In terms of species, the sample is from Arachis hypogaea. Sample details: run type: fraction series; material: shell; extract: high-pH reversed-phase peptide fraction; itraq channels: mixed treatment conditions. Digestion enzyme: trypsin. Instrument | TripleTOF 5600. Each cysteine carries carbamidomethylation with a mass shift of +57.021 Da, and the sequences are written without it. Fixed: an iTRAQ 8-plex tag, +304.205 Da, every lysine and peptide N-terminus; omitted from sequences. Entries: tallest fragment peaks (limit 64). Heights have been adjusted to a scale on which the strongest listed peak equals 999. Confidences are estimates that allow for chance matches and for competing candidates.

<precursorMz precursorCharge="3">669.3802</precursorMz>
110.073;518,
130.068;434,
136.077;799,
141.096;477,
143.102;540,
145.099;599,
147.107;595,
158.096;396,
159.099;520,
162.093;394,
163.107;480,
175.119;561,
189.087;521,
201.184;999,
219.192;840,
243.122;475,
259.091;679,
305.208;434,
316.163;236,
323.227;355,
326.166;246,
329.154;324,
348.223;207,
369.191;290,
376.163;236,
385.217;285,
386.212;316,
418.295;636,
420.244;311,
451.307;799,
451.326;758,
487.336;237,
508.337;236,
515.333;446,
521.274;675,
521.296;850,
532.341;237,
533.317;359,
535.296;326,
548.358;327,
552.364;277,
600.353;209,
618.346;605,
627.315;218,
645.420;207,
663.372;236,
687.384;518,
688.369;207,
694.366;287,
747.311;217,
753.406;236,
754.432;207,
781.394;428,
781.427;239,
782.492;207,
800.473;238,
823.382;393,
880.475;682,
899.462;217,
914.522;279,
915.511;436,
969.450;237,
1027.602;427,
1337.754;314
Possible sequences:
#1 TDPYVVLNLGDQVIR | 99%
Modifications: only the fixed ones
Elemental formula: C83[13C]7H148N23[15N]O27
Precursor mass error: +1.8 ppm
Matched intensity: 24%
Cleavages seen: 10 of 14
Protein: Anamorsin homolog (Ahy_A03g016483, A0A445E3L1)
Precursor neutral mass: 2005.119 Da
Interpreted peaks: 521.30 [b2] | 136.08 [imm. Y] | 880.48 [b5] | 618.35 [b3] | 175.12 [y1] | 687.38 [y6] | 515.33 [y4] | 781.39 [b4] | 1027.60 [y9] | 158.10 [y1-NH3] | 914.52 [y8] | 800.47 [y7] | 663.37 [p-H2O+++]